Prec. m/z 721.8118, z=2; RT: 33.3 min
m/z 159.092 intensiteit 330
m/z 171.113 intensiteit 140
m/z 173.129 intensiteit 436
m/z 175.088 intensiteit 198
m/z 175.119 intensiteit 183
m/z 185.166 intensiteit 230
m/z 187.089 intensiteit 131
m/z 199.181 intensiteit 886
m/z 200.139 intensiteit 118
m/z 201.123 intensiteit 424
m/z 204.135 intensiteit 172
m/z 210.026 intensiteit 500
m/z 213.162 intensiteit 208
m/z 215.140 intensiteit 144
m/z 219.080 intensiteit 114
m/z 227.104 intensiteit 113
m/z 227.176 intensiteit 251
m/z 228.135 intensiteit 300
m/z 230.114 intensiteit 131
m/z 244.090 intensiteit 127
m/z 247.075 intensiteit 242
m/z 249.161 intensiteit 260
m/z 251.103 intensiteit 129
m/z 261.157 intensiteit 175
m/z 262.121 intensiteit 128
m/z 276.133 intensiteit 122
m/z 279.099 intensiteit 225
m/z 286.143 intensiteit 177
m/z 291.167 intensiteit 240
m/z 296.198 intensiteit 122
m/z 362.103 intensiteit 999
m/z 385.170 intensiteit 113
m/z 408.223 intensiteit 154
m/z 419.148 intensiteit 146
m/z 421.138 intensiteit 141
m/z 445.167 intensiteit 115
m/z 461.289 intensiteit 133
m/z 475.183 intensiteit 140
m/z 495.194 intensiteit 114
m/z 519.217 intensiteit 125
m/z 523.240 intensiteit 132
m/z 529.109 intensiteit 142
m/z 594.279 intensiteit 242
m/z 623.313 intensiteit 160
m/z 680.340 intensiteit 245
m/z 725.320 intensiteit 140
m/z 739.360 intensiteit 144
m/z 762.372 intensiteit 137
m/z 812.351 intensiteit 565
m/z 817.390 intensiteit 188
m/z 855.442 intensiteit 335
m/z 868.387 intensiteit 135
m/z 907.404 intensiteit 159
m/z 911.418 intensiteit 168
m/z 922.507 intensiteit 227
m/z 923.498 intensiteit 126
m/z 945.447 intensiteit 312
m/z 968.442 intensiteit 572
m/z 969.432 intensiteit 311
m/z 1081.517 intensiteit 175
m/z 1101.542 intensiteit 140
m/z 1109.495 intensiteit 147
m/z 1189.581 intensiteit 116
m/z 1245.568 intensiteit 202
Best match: MDDLGVSMANMMK (confidence 0.99)
Chemical formula: C57H99N15O20S4 | Error: +1.2 ppm | Backbone bonds with an ion: 8 of 12 | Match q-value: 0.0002 | Order taken from the database: M1-D2, N10-K13
Fragment ions:
m/z 523.240: y4
m/z 594.279: y5
m/z 725.320: y6
m/z 812.351: y7
m/z 911.418: y8
m/z 968.442: y9
m/z 1081.517: y10
m/z 247.075: b2
m/z 362.103: b3
m/z 475.183: b4
m/z 219.080: a2
m/z 286.143: int DLG

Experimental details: The sample: organism: Plasmodium falciparum; strain: NF54; extract: streptavidin pull-down of biotinylated proteins; method: nanoLC-MS/MS Orbitrap Exploris 480 DDA positive mode. Cleavage enzyme: trypsin. Which fragmentation method? HCD.